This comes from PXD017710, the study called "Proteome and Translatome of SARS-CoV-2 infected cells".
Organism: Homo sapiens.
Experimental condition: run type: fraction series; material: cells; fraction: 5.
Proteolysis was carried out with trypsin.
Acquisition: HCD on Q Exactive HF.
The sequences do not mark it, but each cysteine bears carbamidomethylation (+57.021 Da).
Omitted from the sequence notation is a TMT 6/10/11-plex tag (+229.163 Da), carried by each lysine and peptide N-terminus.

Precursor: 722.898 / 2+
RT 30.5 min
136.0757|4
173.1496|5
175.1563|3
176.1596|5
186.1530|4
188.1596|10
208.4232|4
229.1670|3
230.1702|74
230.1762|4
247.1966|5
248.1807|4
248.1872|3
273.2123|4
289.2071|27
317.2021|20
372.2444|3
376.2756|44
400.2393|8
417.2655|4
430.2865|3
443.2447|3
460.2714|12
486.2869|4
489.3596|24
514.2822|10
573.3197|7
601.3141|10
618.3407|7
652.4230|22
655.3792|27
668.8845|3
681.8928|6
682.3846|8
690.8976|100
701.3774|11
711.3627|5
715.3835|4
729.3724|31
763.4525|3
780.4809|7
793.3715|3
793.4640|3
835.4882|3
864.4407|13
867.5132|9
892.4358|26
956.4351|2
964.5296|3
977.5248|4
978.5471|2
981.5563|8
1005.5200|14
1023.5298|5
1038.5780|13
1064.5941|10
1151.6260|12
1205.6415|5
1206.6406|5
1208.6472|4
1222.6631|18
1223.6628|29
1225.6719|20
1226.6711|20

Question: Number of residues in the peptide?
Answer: Residues: 8.

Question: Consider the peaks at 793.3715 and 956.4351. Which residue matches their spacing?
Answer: A difference of 163.0636 is observed; it matches tyrosine (Y), residue mass 163.0633.

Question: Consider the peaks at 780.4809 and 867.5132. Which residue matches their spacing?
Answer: Peak-to-peak difference 87.0323; matches serine (S), residue mass 87.0320.

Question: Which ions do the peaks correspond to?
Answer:
* 376.28 = y1+
* 489.36 = y2+
* 652.42 = y3+
* 780.48 = y4+
* 867.51 = y5+
* 981.56 = y6+
* 317.20 = b1+
* 793.37 = b5+
* 956.44 = b6+
* 763.45 = y4-NH3+
* 964.53 = y6-NH3+
* 1064.59 = y7-CH4SO+
* 400.24 = b2-CH4SO+
* 514.28 = b3-CH4SO+
* 601.31 = b4-CH4SO+
* 729.37 = b5-CH4SO+
* 892.44 = b6-CH4SO+
* 1005.52 = b7-CH4SO+
* 289.21 = a1+
* 690.90 = precursor-CH4SO++
* 136.08 = imm(Y)
* 230.17 = tag ion

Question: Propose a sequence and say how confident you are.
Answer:
1) SM[Oxidation]NSQYLK	99%

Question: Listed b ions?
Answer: b1, b5 and b6.